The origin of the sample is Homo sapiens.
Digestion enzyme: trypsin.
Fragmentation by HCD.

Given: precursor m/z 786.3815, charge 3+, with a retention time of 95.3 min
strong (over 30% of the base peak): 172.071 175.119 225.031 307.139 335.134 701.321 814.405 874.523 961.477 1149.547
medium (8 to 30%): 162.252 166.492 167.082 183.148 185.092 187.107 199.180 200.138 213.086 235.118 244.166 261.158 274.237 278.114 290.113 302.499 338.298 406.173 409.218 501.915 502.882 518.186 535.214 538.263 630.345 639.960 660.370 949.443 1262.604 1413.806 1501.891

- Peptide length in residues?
  Its length is 19 residues.

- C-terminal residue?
  It is arginine (R).

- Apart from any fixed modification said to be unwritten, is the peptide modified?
  Yes, it carries carbamidomethylation on the N-terminus.

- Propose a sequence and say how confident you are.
  (cam)-NYAEAKDVFLGMFLYEYAR
Confidence: 90%
Other candidates: none

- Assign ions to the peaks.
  [(701.321, "y5"), (335.134, "b2"), (1149.547, "y9"), (814.405, "y6"), (307.139, "a2"), (961.477, "y7"), (175.119, "y1"), (172.071, "b1"), (538.263, "y4"), (409.218, "y3"), (406.173, "b3"), (1262.604, "y10"), (535.214, "b4"), (261.158, "int(FL)"), (518.186, "b4-NH3"), (200.138, "int(AK)")]

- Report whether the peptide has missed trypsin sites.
  After K6; 1 in total.

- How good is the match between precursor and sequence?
  The calculated m/z comes out at 786.3805, for an error of +1.2 ppm.